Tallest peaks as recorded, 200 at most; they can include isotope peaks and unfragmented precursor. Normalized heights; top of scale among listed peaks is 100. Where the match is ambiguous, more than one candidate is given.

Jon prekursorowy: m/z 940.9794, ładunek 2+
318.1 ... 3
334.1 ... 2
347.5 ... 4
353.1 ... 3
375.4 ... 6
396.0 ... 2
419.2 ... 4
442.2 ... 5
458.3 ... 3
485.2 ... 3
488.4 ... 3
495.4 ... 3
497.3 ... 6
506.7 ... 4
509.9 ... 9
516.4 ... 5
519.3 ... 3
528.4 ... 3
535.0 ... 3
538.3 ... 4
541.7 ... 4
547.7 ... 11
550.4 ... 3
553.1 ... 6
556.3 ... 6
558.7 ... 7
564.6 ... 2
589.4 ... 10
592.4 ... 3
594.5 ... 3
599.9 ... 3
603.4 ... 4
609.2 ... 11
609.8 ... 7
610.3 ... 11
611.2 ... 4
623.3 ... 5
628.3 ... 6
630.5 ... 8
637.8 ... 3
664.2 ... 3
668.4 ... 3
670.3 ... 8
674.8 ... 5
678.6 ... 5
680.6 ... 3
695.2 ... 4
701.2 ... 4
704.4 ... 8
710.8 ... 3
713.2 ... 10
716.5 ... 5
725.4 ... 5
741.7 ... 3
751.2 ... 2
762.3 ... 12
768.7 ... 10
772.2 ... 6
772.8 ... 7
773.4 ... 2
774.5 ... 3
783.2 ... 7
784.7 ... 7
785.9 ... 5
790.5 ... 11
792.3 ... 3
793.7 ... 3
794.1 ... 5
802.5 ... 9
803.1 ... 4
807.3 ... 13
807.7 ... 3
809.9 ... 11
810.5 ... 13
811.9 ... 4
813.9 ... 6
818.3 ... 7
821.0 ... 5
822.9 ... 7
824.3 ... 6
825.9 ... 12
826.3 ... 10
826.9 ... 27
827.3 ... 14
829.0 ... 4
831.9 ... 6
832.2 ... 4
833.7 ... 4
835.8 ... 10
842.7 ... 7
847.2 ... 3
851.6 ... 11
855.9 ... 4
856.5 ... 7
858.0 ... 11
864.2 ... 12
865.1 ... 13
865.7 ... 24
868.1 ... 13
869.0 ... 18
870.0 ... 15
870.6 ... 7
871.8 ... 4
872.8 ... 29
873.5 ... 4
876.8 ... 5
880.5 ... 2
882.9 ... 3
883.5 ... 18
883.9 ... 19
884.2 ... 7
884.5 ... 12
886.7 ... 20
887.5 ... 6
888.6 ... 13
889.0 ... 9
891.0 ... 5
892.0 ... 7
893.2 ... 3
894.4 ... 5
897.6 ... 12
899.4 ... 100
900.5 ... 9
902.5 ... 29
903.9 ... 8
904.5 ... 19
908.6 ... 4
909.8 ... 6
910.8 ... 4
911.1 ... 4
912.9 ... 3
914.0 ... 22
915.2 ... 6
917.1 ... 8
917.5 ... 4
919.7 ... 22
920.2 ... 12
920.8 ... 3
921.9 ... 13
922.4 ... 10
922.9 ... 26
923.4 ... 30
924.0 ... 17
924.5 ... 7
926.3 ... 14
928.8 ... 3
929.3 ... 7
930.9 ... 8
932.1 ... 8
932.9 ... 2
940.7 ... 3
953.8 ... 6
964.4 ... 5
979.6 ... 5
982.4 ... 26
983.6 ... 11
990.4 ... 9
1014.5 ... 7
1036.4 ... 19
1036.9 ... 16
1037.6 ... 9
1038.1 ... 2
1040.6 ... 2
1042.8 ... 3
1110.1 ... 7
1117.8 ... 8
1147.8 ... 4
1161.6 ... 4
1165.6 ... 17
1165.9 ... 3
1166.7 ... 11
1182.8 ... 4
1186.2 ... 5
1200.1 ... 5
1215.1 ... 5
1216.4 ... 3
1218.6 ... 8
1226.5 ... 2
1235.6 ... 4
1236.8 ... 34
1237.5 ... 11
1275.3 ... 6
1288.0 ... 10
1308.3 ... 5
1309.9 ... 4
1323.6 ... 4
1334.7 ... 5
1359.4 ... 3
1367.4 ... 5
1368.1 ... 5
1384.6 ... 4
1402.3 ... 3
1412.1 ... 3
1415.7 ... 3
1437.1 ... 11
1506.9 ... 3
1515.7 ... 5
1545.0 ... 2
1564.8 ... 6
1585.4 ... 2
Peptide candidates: {"GSNVSTVAEHPQGEILSR": 0.99}
Theoretical neutral mass: 1879.9388 Da; Residues the ladder does not order: G1-S2, N3-V4, S5-V7, Q12-E14, I15-R18
Peak assignments: 899.4 [y8], 1236.8 [y11], 982.4 [b10], 1036.4 [y9], 869.0 [y16++], 1165.6 [y10], 827.3 [b9-H2O], 762.3 [y14++], 983.6 [b10 M+1], 802.5 [y7], 900.5 [y8 M+1], 932.1 [precursor-H2O++], 1218.6 [y11-H2O], 628.3 [b7-NH3], 964.4 [b10-H2O], 488.4 [y4]

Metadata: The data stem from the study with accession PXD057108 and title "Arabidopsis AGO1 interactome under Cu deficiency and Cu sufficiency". Source species: Arabidopsis thaliana. Conditions of this sample: strain: Col-0; material: seedlings; time: 12 days growth; extract: Strep-Tactin affinity purification of TST-AGO1 complexes. Protease: trypsin. For these measurements the instrument was Orbitrap Fusion and fragmentation was done by CID. Fragment masses are of low resolution, good to about 0.5 m/z.